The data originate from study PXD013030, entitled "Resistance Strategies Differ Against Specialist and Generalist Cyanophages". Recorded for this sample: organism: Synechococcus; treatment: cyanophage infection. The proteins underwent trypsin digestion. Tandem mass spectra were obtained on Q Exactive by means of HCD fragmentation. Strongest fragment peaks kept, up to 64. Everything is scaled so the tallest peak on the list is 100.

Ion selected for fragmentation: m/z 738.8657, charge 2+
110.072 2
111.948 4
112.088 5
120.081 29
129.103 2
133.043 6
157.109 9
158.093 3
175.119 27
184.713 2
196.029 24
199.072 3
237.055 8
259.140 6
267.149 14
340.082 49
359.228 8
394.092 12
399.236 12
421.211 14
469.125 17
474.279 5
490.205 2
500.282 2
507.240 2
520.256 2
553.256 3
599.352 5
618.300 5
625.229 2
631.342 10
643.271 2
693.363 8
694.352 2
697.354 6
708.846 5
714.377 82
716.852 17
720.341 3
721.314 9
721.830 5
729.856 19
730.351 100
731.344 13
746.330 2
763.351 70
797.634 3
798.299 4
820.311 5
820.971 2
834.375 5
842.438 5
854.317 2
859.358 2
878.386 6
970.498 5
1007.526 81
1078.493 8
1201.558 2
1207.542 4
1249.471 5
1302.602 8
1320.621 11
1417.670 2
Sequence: RLETVDQQC(+57.02)ATR
Probability correct: 99%
PTMs: carbamidomethylation on C9; Molecular formula: C58H101N21O22S; Monoisotopic mass: 1475.7151 Da; Matched intensity: 51%; Backbone bonds with an ion: 10 of 11; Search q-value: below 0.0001
Explained peaks:
- imm R-NH3, 112.088
- imm C(cam), 133.043
- y1-H2O, 157.109
- y1-NH3, 158.093
- y1, 175.119
- y2-NH3, 259.140
- b3, 399.236
- y4-NH3, 490.205
- b4, 500.282
- y4, 507.240
- b5, 599.352
- b6-NH3, 697.354
- b6, 714.377
- p-H2O++, 729.856
- p-NH3++, 730.351
- y6-NH3, 746.330
- y6, 763.351
- b7, 842.438
- y7, 878.386
- b8, 970.498
- y9, 1078.493
- b10, 1201.558
- y10, 1207.542
- b11, 1302.602
- y11, 1320.621